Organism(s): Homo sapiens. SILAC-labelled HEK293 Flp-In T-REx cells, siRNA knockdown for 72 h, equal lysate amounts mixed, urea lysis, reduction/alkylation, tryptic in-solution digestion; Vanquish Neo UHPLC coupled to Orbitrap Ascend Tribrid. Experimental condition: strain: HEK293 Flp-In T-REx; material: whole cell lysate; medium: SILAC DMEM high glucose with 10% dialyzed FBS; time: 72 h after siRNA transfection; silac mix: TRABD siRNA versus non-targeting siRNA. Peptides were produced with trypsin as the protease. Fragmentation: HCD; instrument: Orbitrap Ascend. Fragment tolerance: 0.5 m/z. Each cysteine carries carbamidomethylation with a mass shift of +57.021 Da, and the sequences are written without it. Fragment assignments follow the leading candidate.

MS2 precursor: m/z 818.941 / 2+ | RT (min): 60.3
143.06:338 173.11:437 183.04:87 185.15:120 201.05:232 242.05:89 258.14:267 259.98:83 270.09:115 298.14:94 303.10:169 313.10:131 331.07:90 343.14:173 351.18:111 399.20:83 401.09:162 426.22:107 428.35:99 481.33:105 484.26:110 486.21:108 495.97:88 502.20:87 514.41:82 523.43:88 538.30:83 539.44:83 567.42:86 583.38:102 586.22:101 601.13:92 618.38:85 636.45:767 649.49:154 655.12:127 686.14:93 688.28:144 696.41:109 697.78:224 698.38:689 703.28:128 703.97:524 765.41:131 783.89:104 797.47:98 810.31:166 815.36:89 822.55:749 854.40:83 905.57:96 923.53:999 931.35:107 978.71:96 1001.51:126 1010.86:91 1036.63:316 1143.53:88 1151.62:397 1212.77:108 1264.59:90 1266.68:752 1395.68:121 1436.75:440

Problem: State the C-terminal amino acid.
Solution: Arginine, R.

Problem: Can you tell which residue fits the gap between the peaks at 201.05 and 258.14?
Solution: The spacing of 57.09 matches glycine (G), whose residue mass is 57.02.

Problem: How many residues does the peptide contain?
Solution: The peptide has 15 residues.

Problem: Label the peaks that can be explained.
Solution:
173.11 a2+
183.04 b2-H2O+
185.15 y1+
201.05 b2+
258.14 b3+
313.10 y2+
343.14 a4+
426.22 y3+
486.21 b5+
618.38 y5-H2O+
636.45 y5+
696.41 b7-H2O+
765.41 y6+
797.47 b8-H2O+
815.36 b8+
822.55 y7+
854.40 b9-H2O+
923.53 y8+
1001.51 b10+
1036.63 y9+
1151.62 y10+
1266.68 y11+
1436.75 y13+

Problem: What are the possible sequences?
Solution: TVGIDDLTGEPLIQR[Label:13C(6)15N(4)] [almost certain, 99%]

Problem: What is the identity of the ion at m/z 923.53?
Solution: It is y8+ at m/z 923.53: the last 8 residues (TGEPLIQR), charge 1+.

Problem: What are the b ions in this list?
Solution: b2, b3, b5, b8 and b10.

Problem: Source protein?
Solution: GTP:AMP phosphotransferase AK3, mitochondrial (AK3, Q9UIJ7), residues 147 to 161.